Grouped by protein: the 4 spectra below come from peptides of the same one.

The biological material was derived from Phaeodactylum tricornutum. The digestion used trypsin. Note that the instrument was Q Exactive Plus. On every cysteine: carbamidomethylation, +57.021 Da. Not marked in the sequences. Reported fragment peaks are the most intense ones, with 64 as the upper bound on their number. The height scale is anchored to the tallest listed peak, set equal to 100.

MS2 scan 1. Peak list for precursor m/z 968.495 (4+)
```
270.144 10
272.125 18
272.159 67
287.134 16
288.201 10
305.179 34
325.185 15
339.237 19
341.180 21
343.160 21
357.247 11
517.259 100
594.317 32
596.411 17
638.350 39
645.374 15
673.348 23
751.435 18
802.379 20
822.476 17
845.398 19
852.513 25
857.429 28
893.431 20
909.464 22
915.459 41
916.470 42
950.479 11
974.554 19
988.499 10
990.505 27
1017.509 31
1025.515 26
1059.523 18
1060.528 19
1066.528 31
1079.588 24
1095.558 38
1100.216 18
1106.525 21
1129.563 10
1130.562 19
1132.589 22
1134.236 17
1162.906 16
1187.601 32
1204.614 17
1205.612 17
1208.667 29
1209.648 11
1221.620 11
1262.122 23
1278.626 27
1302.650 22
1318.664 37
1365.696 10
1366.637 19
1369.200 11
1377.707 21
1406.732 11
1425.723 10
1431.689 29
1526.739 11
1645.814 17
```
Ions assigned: 305.179: y3 | 517.259: y5 | 673.348: y7 | 802.379: y8 | 594.317: y12++ | 1302.650: y13 | 1431.689: y14 | 1645.814: y16 | 916.470: y18++ | 1025.515: y20++ | 1204.614: y23++ | 1262.122: y24++ | 1318.664: y25++ | 950.479: y27+++ | 988.499: y28+++ | 1017.509: y29+++ | 1066.528: y30+++ | 1100.216: y31+++ | 1162.906: y33+++ | 272.159: b3
Peptide call: LASLSTTFSNNVLDETKAFSVTIEDGSKLEGVPDSAK
Match probability: 99%

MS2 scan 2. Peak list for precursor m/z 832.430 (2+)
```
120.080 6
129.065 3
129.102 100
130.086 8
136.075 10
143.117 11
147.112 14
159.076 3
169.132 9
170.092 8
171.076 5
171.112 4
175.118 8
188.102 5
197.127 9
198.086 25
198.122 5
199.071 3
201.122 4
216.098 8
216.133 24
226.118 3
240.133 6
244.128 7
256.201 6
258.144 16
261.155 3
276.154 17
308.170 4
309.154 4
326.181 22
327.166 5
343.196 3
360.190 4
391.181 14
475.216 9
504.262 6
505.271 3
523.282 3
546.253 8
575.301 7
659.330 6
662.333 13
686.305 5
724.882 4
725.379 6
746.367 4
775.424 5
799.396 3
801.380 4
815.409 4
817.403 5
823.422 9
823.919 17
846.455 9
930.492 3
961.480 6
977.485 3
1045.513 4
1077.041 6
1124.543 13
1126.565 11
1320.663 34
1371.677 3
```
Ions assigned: 147.112: y1 | 276.154: y2 | 391.181: y3 | 504.262: y4 | 575.301: y5 | 662.333: y6 | 775.424: y7 | 846.455: y8 | 961.480: y9 | 1124.543: y10 | 1320.663: y12 | 724.882: y13++ | 216.098: b2 | 129.102: y1-H2O | 130.086: y1-NH3 | 258.144: y2-H2O | 198.086: b2-H2O | 199.071: b2-NH3 | 326.181: b3-H2O | 327.166: b3-NH3 | 523.282: b5-NH3 | 801.380: b7-NH3 | 1371.677: b13-NH3 | 188.102: a2 | 823.422: precursor-H2O++ | 823.919: precursor-NH3++ | 159.076: internal SA | 169.132: internal PV-CO | 197.127: internal PV | 198.122: internal SK-H2O | 201.122: internal LS | 216.133: internal SK | 343.196: internal ALSA | 360.190: internal PVY | 475.216: internal PVYD | 546.253: internal PVYDA | 136.075: Imm-Y | 725.379: y13++ iso1
Peptide call: QSKPVYDALSAIDEK
Match probability: 99%

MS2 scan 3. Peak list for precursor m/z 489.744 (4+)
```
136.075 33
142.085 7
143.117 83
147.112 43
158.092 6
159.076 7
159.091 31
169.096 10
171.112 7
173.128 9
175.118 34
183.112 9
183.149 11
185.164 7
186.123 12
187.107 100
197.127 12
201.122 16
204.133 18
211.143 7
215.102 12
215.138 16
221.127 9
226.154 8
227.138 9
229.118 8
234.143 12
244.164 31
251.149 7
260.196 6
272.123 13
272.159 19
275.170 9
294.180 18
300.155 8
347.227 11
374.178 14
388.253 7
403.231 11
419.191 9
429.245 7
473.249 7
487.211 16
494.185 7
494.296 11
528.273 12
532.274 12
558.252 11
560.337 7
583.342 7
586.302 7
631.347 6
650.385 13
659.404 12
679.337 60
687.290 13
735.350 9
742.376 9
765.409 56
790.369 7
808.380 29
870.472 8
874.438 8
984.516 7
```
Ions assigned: 147.112: y1 | 294.180: y2 | 221.127: y3++ | 528.273: y4 | 742.376: y6 | 870.472: y7 | 984.516: y8 | 487.211: b5 | 558.252: b6 | 687.290: b7 | 183.112: b2-NH3 | 159.091: Imm-W
Peptide call: KADGDAEVWNKDVSFFK
Match probability: 99%

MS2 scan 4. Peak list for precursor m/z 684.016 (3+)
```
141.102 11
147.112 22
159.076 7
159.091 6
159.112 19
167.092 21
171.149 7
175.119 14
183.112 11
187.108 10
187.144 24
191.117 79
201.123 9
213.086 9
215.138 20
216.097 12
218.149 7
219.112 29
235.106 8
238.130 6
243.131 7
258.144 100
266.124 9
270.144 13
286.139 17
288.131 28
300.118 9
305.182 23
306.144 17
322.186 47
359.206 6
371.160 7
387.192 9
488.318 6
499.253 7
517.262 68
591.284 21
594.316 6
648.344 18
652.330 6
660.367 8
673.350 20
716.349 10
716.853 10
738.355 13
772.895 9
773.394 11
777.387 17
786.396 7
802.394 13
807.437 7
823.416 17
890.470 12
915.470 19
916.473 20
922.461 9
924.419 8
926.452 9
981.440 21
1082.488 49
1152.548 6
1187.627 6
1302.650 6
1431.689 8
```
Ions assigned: 147.112: y1 | 218.149: y2 | 305.182: y3 | 517.262: y5 | 673.350: y7 | 802.394: y8 | 915.470: y9 | 1187.627: y12 | 594.316: y12++ | 1302.650: y13 | 1431.689: y14 | 716.349: y14++ | 772.895: y15++ | 823.416: y16++ | 916.473: y18++ | 219.112: b2 | 306.144: b3 | 201.123: y2-NH3 | 499.253: y5-H2O | 288.131: b3-H2O | 191.117: a2 | 286.139: internal EGV | 300.118: internal PDS | 716.853: y14++ iso1 | 773.394: y15++ iso1
Peptide call: AFSVTIEDGSKLEGVPDSAK
Match probability: 99%

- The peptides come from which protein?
  oligopeptidase A (PTTT1_LOCUS2344, A0A8J9RZ95).

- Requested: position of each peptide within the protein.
  QSKPVYDALSAIDEK (113-127), LASLSTTFSNNVLDETKAFSVTIEDGSKLEGVPDSAK (174-210), AFSVTIEDGSKLEGVPDSAK (191-210), KADGDAEVWNKDVSFFK (416-432).

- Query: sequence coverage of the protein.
  13%, that is 69 of 514 residues.